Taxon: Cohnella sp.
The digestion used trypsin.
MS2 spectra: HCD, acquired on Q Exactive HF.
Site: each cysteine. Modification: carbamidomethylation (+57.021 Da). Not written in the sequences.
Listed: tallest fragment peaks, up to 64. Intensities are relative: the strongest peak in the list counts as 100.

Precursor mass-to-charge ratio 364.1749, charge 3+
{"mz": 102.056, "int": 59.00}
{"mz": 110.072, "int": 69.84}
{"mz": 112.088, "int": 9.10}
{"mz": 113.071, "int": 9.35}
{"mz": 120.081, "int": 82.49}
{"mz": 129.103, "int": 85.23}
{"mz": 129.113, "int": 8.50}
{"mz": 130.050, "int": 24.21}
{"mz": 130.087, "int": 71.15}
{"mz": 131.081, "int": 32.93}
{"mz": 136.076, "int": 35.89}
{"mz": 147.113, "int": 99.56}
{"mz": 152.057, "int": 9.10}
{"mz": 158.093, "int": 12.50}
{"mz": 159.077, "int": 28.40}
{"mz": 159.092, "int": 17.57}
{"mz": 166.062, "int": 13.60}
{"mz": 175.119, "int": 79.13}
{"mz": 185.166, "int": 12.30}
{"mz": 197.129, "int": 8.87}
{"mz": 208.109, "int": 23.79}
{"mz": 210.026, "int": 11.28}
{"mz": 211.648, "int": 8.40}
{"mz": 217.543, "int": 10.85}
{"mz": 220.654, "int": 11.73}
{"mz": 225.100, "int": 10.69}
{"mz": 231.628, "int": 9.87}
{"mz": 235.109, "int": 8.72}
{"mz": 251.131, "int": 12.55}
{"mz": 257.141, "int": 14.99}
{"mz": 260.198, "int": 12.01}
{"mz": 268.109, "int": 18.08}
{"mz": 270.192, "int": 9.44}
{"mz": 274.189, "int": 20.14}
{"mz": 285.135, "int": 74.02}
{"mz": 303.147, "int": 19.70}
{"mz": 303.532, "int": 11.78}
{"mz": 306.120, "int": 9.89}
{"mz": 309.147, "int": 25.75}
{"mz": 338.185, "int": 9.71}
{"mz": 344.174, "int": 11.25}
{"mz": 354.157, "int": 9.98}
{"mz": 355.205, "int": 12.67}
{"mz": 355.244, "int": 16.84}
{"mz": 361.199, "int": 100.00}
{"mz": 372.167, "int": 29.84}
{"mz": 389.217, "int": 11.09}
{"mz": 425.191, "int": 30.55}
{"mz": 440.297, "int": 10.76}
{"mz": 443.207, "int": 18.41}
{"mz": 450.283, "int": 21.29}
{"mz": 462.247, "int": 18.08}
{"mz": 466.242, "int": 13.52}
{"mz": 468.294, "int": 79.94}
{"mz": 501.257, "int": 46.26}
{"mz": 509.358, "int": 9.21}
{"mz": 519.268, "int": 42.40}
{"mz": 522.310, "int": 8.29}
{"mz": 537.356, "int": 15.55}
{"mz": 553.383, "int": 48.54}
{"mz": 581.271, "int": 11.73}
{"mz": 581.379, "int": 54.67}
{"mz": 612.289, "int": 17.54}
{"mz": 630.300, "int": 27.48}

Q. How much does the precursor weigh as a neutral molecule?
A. 1089.503 Da, from (m/z − 1.00728) × 3.

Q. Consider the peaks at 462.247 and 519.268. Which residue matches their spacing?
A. Delta = 57.021; match: glycine (G) (residue mass 57.021).

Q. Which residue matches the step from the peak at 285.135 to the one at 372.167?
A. A difference of 87.032 is observed; it matches serine (S), residue mass 87.032.

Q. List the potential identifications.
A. FHSAEGTWR [confident]

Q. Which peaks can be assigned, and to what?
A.
imm E: 102.06
imm H: 110.07
imm R-17: 112.09
imm F: 120.08
imm R: 129.11
SA-28 internal: 131.08
y1-17: 158.09
SA internal: 159.08
imm W: 159.09
y1: 175.12
HS internal: 225.10
y3(2+): 231.63
y4-18(2+): 251.13
a2: 257.14
b2: 285.14
a3: 344.17
b3-18: 354.16
y2: 361.20
b3: 372.17
b4-18: 425.19
b4: 443.21
y3: 462.25
y4-18: 501.26
y4: 519.27
y5-18: 630.30